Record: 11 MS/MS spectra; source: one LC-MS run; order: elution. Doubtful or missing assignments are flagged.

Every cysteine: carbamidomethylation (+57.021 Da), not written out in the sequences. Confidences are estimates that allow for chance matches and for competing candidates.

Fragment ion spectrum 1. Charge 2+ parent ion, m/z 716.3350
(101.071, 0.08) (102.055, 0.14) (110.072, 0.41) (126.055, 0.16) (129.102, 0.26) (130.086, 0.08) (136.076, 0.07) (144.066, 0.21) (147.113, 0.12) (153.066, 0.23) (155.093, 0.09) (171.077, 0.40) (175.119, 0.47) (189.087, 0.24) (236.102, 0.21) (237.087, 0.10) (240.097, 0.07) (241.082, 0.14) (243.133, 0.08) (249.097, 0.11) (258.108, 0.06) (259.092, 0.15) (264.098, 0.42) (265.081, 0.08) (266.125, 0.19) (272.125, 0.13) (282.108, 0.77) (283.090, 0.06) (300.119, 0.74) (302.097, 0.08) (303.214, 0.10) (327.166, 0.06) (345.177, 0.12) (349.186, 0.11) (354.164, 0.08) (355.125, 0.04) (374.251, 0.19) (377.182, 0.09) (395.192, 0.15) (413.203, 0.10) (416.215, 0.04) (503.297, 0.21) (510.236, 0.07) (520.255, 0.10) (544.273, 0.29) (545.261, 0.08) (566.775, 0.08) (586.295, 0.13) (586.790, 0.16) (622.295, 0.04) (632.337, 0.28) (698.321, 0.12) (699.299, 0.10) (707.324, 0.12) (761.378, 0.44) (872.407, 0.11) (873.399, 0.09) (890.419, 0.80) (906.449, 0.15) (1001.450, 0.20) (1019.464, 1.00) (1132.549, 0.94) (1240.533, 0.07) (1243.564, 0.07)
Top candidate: [+42.0106]-EQLEEEEEAKR (favoured)
Identified fragments: 175.12: y1 +R | 303.21: y2 +K | 374.25: y3 +A | 503.30: y4 +E | 632.34: y5 +E | 761.38: y6 +E | 890.42: y7 +E | 1019.46: y8 +E | 510.24: y8²⁺ | 1132.55: y9 +L | 566.78: y9²⁺ | 300.12: b2 +[+42.0106]-EQ | 413.20: b3 +L | 872.41: y7-H2O | 873.40: y7-NH3 | 1001.45: y8-H2O | 622.30: y10-NH3²⁺ | 282.11: b2-H2O | 283.09: b2-NH3 | 395.19: b3-H2O | 144.07: a1 | 272.13: a2 | 707.32: precursor-H2O²⁺ | 241.08: int EE-H2O | 243.13: int LE | 259.09: int EE | 101.07: imm Q | 102.06: imm E

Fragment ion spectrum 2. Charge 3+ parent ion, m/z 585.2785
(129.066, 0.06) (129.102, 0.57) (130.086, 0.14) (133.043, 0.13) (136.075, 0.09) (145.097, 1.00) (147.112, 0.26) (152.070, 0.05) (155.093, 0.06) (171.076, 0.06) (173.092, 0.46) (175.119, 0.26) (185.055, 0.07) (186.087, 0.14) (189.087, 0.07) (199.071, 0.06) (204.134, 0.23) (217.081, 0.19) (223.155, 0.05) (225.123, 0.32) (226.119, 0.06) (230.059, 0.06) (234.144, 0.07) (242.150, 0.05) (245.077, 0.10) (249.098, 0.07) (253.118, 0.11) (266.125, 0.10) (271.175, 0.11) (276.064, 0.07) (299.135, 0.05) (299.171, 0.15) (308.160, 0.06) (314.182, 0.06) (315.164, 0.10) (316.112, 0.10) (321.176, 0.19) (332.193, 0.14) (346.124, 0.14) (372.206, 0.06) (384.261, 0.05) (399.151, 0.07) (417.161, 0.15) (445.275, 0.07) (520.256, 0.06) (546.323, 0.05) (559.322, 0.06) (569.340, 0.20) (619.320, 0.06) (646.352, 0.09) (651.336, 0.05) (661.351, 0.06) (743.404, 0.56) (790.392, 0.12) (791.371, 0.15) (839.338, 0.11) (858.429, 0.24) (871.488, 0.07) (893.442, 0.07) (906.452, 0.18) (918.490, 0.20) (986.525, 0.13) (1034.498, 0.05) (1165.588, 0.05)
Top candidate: no peptide assigned

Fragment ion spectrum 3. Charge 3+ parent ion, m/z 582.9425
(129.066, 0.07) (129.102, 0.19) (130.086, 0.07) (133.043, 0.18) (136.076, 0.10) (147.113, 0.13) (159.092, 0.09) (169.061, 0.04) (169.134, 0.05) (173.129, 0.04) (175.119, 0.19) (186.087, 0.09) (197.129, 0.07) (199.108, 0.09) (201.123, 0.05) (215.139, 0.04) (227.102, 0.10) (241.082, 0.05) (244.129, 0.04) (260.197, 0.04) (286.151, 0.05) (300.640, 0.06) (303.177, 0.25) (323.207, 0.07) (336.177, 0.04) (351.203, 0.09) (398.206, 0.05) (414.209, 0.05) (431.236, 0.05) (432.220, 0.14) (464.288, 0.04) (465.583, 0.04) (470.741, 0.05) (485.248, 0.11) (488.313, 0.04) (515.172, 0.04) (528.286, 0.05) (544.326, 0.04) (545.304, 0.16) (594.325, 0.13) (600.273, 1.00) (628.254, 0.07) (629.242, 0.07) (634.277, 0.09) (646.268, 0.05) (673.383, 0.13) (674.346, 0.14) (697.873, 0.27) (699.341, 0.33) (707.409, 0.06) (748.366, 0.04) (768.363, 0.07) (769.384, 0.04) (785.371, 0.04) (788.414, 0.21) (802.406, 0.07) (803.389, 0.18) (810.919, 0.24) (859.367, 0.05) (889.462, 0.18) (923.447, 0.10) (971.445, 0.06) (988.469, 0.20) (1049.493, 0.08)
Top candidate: LSDDNTIGQEEIQ[+0.9840]QR (probable)
Elemental formula: C70H115N21O31; Explained intensity: 25%; Bonds covered: 9 of 14
Identified fragments: 175.12: y1 +R | 303.18: y2 +Q | 432.22: y3 +Q[+0.9840] | 545.30: y4 +I | 674.35: y5 +E | 803.39: y6 +E | 988.47: y8 +GQ | 201.12: b2 +LS | 646.27: b6 | 286.15: y2-NH3 | 414.21: y3-H2O | 785.37: y6-H2O | 971.45: y8-NH3 | 628.25: b6-H2O | 629.24: b6-NH3 | 173.13: a2

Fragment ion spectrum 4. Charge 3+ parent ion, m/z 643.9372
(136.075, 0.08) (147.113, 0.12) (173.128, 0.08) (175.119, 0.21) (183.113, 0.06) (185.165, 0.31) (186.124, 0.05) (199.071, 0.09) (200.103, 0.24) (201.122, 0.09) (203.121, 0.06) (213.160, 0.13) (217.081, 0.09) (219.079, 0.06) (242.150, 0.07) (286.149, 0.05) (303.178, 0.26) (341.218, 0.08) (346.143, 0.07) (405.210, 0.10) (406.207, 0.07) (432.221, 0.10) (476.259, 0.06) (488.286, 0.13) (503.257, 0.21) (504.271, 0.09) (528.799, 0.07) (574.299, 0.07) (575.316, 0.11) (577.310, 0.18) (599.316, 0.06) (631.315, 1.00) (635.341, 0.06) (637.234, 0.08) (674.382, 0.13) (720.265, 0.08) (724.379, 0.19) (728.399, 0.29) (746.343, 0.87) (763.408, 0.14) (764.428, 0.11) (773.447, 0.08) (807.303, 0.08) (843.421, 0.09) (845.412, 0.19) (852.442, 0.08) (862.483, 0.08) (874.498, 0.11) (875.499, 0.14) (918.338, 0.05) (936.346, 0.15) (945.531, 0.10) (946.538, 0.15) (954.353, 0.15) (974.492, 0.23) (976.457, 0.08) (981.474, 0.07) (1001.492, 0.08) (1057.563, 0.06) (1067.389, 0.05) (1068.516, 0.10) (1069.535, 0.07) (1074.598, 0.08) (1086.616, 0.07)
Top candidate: M[+15.9949]AGTMETSEMVN[+0.9840]GAAEQR (probable); or MAGTM[+15.9949]ETSEMVN[+0.9840]GAAEQR (outside chance)
The fragments leave the site open.
Elemental formula: C74H124N22O32S3; Explained intensity: 48%; Bonds covered: 11 of 17
Identified fragments, taking the likeliest candidate: 175.12: y1 +R | 303.18: y2 +Q | 432.22: y3 +E | 503.26: y4 +A | 574.30: y5 +A | 631.32: y6 +G | 746.34: y7 +N[+0.9840] | 845.41: y8 +V | 976.46: y9 +M | 219.08: b2 +M[+15.9949]A | 637.23: b6 | 954.35: b9 +TSE | 286.15: y2-NH3 | 720.27: b7-H2O | 807.30: b8-H2O | 936.35: b9-H2O | 1067.39: b10-H2O | 199.07: int SE-H2O | 200.10: int GAA | 217.08: int SE | 346.14: int MVN[+0.9840]

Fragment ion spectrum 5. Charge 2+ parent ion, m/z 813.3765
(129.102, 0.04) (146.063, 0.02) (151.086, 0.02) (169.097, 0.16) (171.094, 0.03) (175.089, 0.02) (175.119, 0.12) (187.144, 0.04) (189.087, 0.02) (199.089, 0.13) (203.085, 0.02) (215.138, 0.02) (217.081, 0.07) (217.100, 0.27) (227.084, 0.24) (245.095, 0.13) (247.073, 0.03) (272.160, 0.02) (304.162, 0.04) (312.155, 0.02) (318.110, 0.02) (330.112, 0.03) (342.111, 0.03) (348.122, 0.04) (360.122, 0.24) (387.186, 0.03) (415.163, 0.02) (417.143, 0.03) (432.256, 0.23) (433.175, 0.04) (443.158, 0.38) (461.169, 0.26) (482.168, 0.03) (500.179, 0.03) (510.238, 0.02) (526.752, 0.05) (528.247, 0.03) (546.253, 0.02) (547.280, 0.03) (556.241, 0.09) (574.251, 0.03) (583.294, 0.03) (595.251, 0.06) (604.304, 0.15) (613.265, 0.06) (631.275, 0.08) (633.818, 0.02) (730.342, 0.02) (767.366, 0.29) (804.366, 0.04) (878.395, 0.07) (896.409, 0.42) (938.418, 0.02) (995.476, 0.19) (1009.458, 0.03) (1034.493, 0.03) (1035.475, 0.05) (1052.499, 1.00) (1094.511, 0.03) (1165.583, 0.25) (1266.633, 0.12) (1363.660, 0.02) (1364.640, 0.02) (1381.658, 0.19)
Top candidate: [+42.0106]-AMDTLGVEYGDKER (favoured)
Identified fragments: 175.12: y1 +R | 304.16: y2 +E | 432.26: y3 +K | 547.28: y4 +D | 604.30: y5 +G | 767.37: y6 +Y | 896.41: y7 +E | 995.48: y8 +V | 1052.50: y9 +G | 526.75: y9²⁺ | 1165.58: y10 +L | 583.29: y10²⁺ | 1266.63: y11 +T | 633.82: y11²⁺ | 1381.66: y12 +D | 245.10: b2 +[+42.0106]-AM | 360.12: b3 +D | 461.17: b4 +T | 574.25: b5 +L | 631.28: b6 +G | 730.34: b7 +V | 878.40: y7-H2O | 1034.49: y9-H2O | 1035.48: y9-NH3 | 1364.64: y12-NH3 | 227.08: b2-H2O | 342.11: b3-H2O | 443.16: b4-H2O | 556.24: b5-H2O | 613.27: b6-H2O | 217.10: a2 | 433.18: a4 | 804.37: precursor-H2O²⁺ | 187.14: int TL-CO | 189.09: int DT-CO | 215.14: int TL | 217.08: int DT | 247.07: int MD | 272.16: int TLG | 330.11: int MDT-H2O | 348.12: int MDT | 387.19: int DTLG

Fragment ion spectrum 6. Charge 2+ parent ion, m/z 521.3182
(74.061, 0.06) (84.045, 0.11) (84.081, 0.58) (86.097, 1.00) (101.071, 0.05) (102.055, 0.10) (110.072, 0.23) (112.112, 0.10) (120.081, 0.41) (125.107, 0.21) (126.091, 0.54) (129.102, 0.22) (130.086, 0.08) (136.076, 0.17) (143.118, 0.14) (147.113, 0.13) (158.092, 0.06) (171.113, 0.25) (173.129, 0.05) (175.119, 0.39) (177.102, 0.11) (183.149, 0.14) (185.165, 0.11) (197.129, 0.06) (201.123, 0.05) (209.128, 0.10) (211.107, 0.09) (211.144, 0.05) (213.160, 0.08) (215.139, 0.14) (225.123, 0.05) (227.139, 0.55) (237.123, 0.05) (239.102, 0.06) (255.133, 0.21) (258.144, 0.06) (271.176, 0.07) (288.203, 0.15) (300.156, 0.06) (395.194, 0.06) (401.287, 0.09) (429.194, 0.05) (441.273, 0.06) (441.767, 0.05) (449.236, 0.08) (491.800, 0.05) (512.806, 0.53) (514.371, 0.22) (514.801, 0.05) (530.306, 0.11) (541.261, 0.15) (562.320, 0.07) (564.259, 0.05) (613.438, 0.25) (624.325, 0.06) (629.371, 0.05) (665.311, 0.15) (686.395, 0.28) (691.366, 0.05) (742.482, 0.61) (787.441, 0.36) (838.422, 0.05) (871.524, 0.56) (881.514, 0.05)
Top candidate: [+42.0106]-KEEVLILR (probable)
Elemental formula: C47H84N12O14; Explained intensity: 49%; Bonds covered: 7 of 7
Identified fragments: 175.12: y1 +R | 288.20: y2 +L | 401.29: y3 +I | 514.37: y4 +L | 613.44: y5 +V | 742.48: y6 +E | 871.52: y7 +E | 171.11: b1 +[+42.0106]-K | 300.16: b2 +E | 429.19: b3 +E | 158.09: y1-NH3 | 271.18: y2-NH3 | 624.33: b5-NH3 | 143.12: a1 | 512.81: precursor-NH3²⁺ | 185.17: int VL-CO | 213.16: int VL | 84.05: imm E-H2O | 84.08: imm K-NH3 | 86.10: imm L/I | 102.06: imm E

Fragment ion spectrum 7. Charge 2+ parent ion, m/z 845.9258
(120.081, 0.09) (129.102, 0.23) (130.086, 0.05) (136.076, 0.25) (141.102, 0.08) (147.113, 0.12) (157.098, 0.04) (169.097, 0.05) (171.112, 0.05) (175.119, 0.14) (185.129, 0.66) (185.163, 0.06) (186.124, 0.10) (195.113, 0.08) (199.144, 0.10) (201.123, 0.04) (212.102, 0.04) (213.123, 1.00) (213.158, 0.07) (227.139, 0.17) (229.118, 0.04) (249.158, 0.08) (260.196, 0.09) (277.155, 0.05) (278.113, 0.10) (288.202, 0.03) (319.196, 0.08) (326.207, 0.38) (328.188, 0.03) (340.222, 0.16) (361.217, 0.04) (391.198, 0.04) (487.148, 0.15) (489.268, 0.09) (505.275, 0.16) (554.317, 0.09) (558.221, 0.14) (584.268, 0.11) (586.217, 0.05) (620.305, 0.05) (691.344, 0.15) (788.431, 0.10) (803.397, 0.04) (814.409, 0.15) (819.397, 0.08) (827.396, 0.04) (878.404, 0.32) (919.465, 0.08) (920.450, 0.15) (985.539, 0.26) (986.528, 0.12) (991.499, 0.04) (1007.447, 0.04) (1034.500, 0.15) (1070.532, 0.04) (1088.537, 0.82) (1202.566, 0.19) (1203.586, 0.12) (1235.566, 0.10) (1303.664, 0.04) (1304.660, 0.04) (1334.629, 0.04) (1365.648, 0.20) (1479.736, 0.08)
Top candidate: [+42.0106]-AVIYNPATQADWTAK (probable)
Elemental formula: C77H115N19O24; Explained intensity: 63%; Bonds covered: 12 of 14
Identified fragments: 147.11: y1 +K | 319.20: y3 +TA | 505.28: y4 +W | 620.31: y5 +D | 691.34: y6 +A | 819.40: y7 +Q | 920.45: y8 +T | 991.50: y9 +A | 1088.54: y10 +P | 1202.57: y11 +N | 1365.65: y12 +Y | 213.12: b2 +[+42.0106]-AV | 326.21: b3 +I | 489.27: b4 +Y | 129.10: y1-H2O | 130.09: y1-NH3 | 201.12: y2-NH3 | 1070.53: y10-H2O | 195.11: b2-H2O | 185.13: a2 | 141.10: int PA-CO | 169.10: int PA | 185.16: int VI-CO | 212.10: int NP | 213.16: int VI | 249.16: int IY-CO | 277.16: int IY | 278.11: int YN | 391.20: int IYN | 584.27: int PATQAD | 136.08: imm Y

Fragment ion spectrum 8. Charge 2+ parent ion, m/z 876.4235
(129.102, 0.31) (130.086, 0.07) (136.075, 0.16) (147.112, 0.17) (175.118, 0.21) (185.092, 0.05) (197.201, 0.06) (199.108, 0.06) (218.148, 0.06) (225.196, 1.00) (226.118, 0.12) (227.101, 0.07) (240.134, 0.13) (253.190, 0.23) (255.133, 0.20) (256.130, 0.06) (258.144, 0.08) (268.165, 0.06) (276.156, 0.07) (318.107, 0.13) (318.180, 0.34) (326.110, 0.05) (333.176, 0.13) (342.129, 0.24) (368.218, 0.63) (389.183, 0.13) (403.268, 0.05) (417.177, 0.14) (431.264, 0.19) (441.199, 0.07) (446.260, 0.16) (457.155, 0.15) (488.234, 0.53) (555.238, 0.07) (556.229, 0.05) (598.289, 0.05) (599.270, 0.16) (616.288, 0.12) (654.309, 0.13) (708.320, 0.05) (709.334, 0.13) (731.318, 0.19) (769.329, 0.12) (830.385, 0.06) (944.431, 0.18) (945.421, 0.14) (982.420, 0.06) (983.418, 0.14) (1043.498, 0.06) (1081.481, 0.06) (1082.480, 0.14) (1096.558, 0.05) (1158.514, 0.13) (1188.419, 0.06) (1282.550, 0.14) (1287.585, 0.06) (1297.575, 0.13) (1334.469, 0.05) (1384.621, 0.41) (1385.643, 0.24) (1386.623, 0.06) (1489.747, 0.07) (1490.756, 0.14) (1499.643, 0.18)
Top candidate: [+26.0157]-LLDPEDVNVDQPDEK (probable)
Explained intensity: 58%; Bonds covered: 11 of 14
Identified fragments: 147.11: y1 +K | 276.16: y2 +E | 488.23: y4 +PD | 616.29: y5 +Q | 731.32: y6 +D | 830.39: y7 +V | 944.43: y8 +N | 1043.50: y9 +V | 1158.51: y10 +D | 1384.62: y12 +PE | 1499.64: y13 +D | 253.19: b2 +[+26.0157]-LL | 368.22: b3 +D | 709.33: b6 +PED | 129.10: y1-H2O | 130.09: y1-NH3 | 258.14: y2-H2O | 599.27: y5-NH3 | 225.20: a2 | 199.11: int PE-CO | 226.12: int QP | 227.10: int PE | 342.13: int DPE | 441.20: int PEDV | 457.16: int DPED | 555.24: int PEDVN | 654.31: int PEDVNV

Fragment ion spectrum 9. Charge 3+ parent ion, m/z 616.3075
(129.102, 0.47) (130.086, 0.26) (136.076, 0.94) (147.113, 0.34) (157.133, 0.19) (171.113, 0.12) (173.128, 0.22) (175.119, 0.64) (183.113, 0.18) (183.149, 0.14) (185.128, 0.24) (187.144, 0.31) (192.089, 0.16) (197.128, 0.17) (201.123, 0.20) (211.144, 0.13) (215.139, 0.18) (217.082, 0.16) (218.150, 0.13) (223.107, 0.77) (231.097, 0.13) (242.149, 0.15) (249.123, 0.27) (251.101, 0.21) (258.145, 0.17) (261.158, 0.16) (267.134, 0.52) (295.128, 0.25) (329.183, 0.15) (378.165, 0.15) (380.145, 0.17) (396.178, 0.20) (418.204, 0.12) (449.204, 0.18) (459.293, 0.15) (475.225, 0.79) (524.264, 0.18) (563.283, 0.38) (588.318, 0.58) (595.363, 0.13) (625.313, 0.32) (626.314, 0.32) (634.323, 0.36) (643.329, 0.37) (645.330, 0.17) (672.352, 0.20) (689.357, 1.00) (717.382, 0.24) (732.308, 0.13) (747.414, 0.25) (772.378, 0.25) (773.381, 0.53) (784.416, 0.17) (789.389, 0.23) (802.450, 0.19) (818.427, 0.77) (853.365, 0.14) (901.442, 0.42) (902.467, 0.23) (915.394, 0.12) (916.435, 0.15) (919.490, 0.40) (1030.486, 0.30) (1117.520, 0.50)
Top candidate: AGLNQNMDAITEELQAK picked at isotope +1 (probable)
Elemental formula: C76H128N22O29S; Explained intensity: 16%; Bonds covered: 7 of 16
Identified fragments: 147.11: y1 +K | 218.15: y2 +A | 459.29: y4 +LQ | 717.38: y6 +EE | 818.43: y7 +T | 242.15: b3 +AGL | 915.39: b9 | 129.10: y1-H2O | 130.09: y1-NH3 | 201.12: y2-NH3 | 329.18: y3-NH3

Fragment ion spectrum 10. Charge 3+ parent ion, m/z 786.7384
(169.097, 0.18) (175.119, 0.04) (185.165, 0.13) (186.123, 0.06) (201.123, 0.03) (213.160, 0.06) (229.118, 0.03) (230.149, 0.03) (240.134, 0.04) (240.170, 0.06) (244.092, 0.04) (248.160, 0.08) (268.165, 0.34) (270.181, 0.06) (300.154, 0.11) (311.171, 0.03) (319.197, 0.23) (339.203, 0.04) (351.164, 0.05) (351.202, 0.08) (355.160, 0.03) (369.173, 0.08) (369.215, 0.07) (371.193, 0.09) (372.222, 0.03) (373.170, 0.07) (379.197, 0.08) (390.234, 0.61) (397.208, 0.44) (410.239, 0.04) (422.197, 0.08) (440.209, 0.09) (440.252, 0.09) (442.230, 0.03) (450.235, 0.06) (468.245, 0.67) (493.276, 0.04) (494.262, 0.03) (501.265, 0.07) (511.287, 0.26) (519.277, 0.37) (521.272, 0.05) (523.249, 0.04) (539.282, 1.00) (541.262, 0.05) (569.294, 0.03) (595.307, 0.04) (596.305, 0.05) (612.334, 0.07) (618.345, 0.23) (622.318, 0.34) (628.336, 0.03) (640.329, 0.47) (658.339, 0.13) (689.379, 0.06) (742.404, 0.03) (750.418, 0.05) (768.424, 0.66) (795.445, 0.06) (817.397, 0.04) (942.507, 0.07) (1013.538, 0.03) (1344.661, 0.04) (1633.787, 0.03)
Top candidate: APADLASEGPKLEDPPAPHLFGK picked at isotope +1 (uncertain)
Identified fragments: 351.20: y3 +FGK | 169.10: b2 +AP | 240.13: b3 +A | 355.16: b4 +D | 468.25: b5 +L | 539.28: b6 +A | 640.33: b13²⁺ | 186.12: y2-H2O | 595.31: y11-H2O²⁺ | 450.24: b5-H2O | 521.27: b6-H2O | 440.25: a5 | 511.29: a6 | 300.15: int ADL | 371.19: int ADLA | 397.21: int PADL

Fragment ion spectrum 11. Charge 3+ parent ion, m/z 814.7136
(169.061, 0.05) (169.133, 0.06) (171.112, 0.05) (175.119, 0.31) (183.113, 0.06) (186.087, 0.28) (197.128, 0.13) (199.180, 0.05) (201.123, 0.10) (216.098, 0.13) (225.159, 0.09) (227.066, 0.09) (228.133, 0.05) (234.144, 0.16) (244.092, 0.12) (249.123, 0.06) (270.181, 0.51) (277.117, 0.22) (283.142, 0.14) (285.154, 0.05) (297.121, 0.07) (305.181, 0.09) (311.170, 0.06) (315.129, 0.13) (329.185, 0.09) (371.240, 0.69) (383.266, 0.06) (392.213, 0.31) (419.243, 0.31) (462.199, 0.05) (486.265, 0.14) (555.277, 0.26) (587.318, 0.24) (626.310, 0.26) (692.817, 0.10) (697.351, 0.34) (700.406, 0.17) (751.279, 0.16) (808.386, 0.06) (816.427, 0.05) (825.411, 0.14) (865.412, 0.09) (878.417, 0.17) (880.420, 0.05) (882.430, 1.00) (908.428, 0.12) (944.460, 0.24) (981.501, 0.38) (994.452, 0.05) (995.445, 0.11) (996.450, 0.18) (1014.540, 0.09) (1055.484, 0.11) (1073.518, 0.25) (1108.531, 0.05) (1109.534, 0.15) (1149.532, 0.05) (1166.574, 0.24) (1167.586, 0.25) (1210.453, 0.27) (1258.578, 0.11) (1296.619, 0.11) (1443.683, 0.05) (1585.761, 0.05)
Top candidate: KASAFNSW[+15.9949]FENAEEDLTDPVR (uncertain)
Identified fragments: 175.12: y1 +R | 371.24: y3 +PV | 486.27: y4 +D | 587.32: y5 +T | 700.41: y6 +L | 944.46: y8 +ED | 1073.52: y9 +E | 1258.58: y11 +NA | 908.43: b8 | 1055.48: b9 +F | 285.15: y5-H2O²⁺ | 183.11: b2-NH3 | 297.12: int ENA-H2O | 315.13: int ENA | 462.20: int FENA

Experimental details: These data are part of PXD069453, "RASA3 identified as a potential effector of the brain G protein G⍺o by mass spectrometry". Sample from Mus musculus. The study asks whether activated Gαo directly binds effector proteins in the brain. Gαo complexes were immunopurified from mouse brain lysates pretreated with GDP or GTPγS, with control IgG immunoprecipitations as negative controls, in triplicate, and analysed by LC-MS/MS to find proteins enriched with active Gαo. Experimental condition: material: whole brain lysate immunoprecipitate; treatment: anti-Gαo IP, GTPγS; dose: 100 µM nucleotide; extract: gel plug in-gel tryptic digest. Digested with trypsin. Note that the instrument was Q Exactive Plus.